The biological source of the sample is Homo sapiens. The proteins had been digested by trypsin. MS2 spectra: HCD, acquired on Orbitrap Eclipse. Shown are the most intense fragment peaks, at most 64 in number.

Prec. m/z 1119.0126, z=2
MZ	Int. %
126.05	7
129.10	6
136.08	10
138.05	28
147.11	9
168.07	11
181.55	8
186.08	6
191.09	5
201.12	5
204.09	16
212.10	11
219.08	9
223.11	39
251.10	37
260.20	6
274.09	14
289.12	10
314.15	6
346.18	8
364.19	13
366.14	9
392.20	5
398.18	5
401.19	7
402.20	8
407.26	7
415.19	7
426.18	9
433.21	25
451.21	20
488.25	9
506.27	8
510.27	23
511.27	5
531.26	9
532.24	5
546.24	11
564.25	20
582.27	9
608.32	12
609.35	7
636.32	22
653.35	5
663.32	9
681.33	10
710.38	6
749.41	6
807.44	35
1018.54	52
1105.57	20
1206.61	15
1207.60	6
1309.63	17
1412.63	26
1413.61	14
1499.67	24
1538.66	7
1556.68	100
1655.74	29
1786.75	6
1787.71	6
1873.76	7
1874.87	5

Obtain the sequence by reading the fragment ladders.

Precursor neutral mass is 2236.011 Da (m/z 1119.0126, charge state 2+).

Start at 19.018 (water plus a proton) and follow the y series from the C-terminus:
y1 147.11: +128.09 = K
y2 260.20: +113.09 = L/I
y3 407.26: +147.06 = F
y4 510.27: +103.01 = C
y5 609.35: +99.08 = V
y7 807.44: +198.09 = perhaps P + T (order unknown)
y9 1018.54: +211.10 = perhaps N + P (order unknown)
y10 1105.57: +87.03 = S
y11 1206.61: +101.04 = T
y12 1309.63: +103.02 = C
y13 1412.63: +103.00 = C
y14 1499.67: +87.04 = S
y15 1556.68: +57.01 = G
y16 1655.74: +99.06 = V
Delta (MH+ - last y): 581.28 = a gap, left open

b series from the N-terminal end, starting value H+ (1.007):
b2 251.10: +250.09 = perhaps S + Y (order unknown)
b3 364.19: +113.09 = L/I
b5 582.27: +218.08 = perhaps A + M(+15.99), or M + S (order unknown)
b6 681.33: +99.06 = V

These steps get as far as [gap 250.09]L[gap 218.08]VGSCCTS[gap 211.10][gap 198.09]VCFLK, leaving the gaps open. Any L could be I.

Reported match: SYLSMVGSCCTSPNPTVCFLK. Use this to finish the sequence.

SY accounts for the 250.09 gap (calc. 250.095).
SM accounts for the 218.08 gap (calc. 218.073).
PN accounts for the 211.10 gap (calc. 211.096).
PT accounts for the 198.09 gap (calc. 198.100).
Calculated mass 2236.004 Da; observed 2236.011 Da.

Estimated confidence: 0.99
Fragment matches: y1-H2O 129.10; immonium Y 136.08; y1 147.11; internal SM-CO 191.09; internal LS 201.12; internal PN 212.10; internal SM 219.08; a2 223.11; b2 251.10; y2 260.20; b3-H2O 346.18; b3 364.19; internal PTVC 401.19; y3 407.26; b4-H2O 433.21; y4 510.27; b5-H2O 564.25; b5 582.27; y5 609.35; b6-H2O 663.32; b6 681.33; y7 807.44; y9 1018.54; y10 1105.57; y11 1206.61; y12 1309.63; y13 1412.63; y14 1499.67; y15-H2O 1538.66; y15 1556.68; y16 1655.74